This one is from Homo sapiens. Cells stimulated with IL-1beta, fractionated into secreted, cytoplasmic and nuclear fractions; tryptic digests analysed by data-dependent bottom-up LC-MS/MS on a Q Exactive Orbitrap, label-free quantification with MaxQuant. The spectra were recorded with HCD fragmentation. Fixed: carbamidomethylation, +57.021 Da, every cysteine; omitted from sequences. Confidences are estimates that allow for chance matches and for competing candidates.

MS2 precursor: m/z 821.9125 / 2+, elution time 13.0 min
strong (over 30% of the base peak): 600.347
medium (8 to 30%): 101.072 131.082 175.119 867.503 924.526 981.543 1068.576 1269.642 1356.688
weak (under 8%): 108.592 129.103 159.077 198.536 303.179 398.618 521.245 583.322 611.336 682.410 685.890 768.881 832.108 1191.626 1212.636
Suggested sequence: SAQSGGSSGGPAVPTVQR
Confidence in the match: 99%
PTMs: none
Molecular formula: C66H111N23O26
Calculated mass: 1641.8071 Da
Precursor error: +2.1 ppm
Matched intensity: 85%
What each peak is:
101.07: Q immonium
131.08: a2
159.08: b2
175.12: y1
303.18: y2
583.32: y5-NH3
600.35: y5
867.50: y8
924.53: y9
981.54: y10
1068.58: y11
1212.64: y13
1269.64: y14
1356.69: y15